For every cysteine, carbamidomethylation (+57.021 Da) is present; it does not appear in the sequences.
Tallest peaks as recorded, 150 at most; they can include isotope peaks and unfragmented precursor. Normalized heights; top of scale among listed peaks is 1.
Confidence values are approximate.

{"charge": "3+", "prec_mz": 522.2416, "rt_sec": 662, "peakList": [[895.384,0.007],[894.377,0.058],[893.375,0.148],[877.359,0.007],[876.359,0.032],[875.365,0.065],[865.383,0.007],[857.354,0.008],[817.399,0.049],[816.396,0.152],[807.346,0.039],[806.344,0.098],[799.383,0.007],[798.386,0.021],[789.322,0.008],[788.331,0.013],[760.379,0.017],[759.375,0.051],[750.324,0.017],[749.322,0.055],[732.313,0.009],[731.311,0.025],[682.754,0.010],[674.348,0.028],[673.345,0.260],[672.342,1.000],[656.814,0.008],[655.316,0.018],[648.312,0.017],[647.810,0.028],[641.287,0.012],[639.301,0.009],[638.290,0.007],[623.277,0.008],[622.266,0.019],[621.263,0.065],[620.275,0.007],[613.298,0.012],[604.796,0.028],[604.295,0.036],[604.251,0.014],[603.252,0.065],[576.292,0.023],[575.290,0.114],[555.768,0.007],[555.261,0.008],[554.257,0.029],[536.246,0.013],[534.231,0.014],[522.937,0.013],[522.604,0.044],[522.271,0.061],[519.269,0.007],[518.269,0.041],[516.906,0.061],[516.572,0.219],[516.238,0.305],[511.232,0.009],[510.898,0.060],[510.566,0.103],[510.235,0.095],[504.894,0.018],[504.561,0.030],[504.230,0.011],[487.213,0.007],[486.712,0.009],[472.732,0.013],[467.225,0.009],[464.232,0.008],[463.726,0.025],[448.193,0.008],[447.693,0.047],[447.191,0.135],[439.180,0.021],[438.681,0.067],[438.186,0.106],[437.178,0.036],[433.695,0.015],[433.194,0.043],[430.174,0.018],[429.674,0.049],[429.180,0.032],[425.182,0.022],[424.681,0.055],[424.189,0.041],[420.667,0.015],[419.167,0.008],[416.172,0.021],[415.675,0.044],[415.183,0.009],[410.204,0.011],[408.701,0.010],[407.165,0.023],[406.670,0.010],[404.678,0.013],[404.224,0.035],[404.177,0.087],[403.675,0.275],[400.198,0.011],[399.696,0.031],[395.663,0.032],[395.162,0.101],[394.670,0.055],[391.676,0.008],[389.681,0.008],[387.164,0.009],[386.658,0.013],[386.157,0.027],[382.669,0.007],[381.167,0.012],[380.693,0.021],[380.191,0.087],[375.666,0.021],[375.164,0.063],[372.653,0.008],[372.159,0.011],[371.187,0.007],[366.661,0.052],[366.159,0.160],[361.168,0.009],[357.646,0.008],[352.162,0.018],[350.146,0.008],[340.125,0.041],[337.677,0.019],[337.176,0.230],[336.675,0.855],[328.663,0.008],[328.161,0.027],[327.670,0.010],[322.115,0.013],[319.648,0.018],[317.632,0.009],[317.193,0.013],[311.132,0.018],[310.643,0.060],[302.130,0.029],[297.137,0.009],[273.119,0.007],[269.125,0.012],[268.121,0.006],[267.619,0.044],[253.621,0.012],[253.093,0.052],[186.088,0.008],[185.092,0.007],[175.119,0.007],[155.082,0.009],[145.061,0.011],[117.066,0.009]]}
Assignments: 175.119 y1 +R | 317.193 y3 +AA | 404.224 y4 +S | 518.269 y5 +N | 575.290 y6 +G | 672.342 y7 +P | 336.675 y7(2+) | 759.375 y8 +S | 380.191 y8(2+) | 816.396 y9 +G | 408.701 y9(2+) | 472.732 y10(2+) +Q | 613.298 y13(2+) +PPS | 656.814 y14(2+) +S | 253.093 b2 +DH | 340.125 b3 +S | 437.178 b4 +P | 534.231 b5 +P | 267.619 b5(2+) | 621.263 b6 +S | 311.132 b6(2+) | 749.322 b7 +Q | 375.164 b7(2+) | 806.344 b8 +G | 403.675 b8(2+) | 893.375 b9 +S | 447.191 b9(2+) | 655.316 y7-NH3 | 327.670 y7-H2O(2+) | 328.161 y7-NH3(2+) | 371.187 y8-H2O(2+) | 798.386 y9-H2O | 399.696 y9-H2O(2+) | 463.726 y10-H2O(2+) | 604.295 y13-H2O(2+) | 647.810 y14-H2O(2+) | 322.115 b3-H2O | 419.167 b4-H2O | 603.252 b6-H2O | 302.130 b6-H2O(2+) | 731.311 b7-H2O | 366.159 b7-H2O(2+) | 788.331 b8-H2O | 789.322 b8-NH3 | 394.670 b8-H2O(2+) | 395.162 b8-NH3(2+) | 875.365 b9-H2O | 438.186 b9-H2O(2+) | 438.681 b9-NH3(2+) | 486.712 b10-H2O(2+) | 865.383 a9 | 117.066 int. GS-CO | 145.061 int. GS | 155.082 int. PG | 185.092 int. SP | 186.088 int. QG | 269.125 int. PGN | 273.119 int. SQG | 410.204 int. PPSQ | 467.225 int. PPSQG | 554.257 int. PPSQGS | 268.121 b5(2+) iso1 | 328.663 y7-NH3(2+) iso1 | 337.176 y7(2+) iso1 | 337.677 y7(2+) iso2 | 366.661 b7-H2O(2+) iso1 | 375.666 b7(2+) iso1 | 380.693 y8(2+) iso1 | 395.663 b8-NH3(2+) iso1 | 400.198 y9-H2O(2+) iso1 | 404.177 b8(2+) iso1 | 404.678 b8(2+) iso2 | 439.180 b9-NH3(2+) iso1 | 447.693 b9(2+) iso1 | 448.193 b9(2+) iso2 | 464.232 y10-H2O(2+) iso1 | 487.213 b10-H2O(2+) iso1 | 519.269 y5 iso1 | 555.261 int. PPSQGS iso1 | 576.292 y6 iso1 | 604.251 b6-H2O iso1 | 604.796 y13-H2O(2+) iso1 | 622.266 b6 iso1 | 648.312 y14-H2O(2+) iso1 | 673.345 y7 iso1 | 674.348 y7 iso2 | 732.313 b7-H2O iso1 | 750.324 b7 iso1 | 760.379 y8 iso1 | 799.383 y9-H2O iso1 | 807.346 b8 iso1 | 817.399 y9 iso1 | 894.377 b9 iso1 | 895.384 b9 iso2
Likeliest peptide: DHSPPSQGSPGNSAAR [99%]
Mods: none; Chemical formula: C62H97N23O25; Monoisotopic mass: 1563.7026 Da; Backbone bonds with an ion: 13 of 15; Neutral mass: 1563.703 Da

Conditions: The sample: run type: standard. Fragmentation used: HCD. No biological sample was used; the peptides were synthesised.